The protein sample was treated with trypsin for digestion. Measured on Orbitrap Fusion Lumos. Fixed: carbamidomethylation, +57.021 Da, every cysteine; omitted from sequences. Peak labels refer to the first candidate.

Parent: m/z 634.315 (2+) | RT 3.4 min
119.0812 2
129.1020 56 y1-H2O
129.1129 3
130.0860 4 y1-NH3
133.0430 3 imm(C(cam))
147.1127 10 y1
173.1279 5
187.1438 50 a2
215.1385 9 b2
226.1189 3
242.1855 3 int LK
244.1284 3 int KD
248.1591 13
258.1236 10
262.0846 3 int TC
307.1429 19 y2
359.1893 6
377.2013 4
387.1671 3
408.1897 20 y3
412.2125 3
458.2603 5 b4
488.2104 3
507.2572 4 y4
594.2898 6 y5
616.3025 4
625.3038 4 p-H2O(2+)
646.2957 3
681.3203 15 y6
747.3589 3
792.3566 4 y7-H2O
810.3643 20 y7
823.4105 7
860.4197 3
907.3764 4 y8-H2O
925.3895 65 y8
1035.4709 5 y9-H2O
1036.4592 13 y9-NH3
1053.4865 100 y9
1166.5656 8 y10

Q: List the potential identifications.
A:
  TLKDESSVTCK (confident, 99%)

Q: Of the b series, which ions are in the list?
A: b2 and b4.

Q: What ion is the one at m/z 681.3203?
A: The peak at m/z 681.3203 is the ion y6, which here means the last 6 residues (SSVTCK), charge 1+.

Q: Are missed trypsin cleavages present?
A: Yes; the enzyme missed 1, after K3.